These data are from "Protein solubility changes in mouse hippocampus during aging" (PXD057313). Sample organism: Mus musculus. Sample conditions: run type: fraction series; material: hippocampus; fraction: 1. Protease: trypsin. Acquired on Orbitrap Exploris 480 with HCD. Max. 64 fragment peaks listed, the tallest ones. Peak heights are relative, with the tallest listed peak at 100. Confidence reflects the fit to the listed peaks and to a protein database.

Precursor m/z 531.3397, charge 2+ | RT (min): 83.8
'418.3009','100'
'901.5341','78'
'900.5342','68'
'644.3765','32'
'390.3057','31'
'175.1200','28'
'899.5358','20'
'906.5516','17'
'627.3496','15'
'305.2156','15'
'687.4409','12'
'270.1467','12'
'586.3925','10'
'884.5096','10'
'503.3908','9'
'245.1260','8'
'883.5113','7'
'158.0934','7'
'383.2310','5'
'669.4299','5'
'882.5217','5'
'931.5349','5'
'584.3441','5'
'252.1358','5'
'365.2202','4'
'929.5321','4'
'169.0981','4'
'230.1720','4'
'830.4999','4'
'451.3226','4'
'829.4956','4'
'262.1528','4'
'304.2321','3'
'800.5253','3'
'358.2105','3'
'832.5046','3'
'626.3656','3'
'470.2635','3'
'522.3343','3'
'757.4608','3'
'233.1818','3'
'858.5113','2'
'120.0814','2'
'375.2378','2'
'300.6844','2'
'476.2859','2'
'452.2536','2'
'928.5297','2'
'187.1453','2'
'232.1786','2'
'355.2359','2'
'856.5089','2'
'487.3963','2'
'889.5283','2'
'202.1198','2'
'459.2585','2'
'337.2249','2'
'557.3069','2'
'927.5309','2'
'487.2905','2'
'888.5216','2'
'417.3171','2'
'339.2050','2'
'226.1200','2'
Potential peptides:
#1 [TMTpro]-LPATLSR | confident, 99%
Formula: C41[13C]7H85N11[15N]2O13
Error: +7.8 ppm
Explained intensity: 51%
Bonds covered: 5 of 6
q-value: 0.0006
Source protein: Chromodomain helicase DNA binding protein 3 (Chd3, B1AR17)
Species: Mus musculus
Precursor neutral mass: 1060.665 Da
Stretches of unproven order: P2-A3
Peak identities: b1 (418.30); y6 (644.38); a1 (390.31); y1 (175.12); y6-NH3 (627.35); whole tag (305.22); b4 (687.44); internal PAT (270.15); b3 (586.39); y2-NH3 (245.13); y1-NH3 (158.09); internal PATL (383.23); b4-H2O (669.43); internal PAT-H2O (252.14); internal PA (169.10); y2 (262.15); b5 (800.53); y3-NH3 (358.21); y6-H2O (626.37); internal PATLS (470.26); parent-H2O++ (522.33); y3 (375.24); y4 (476.29); y4-NH3 (459.26)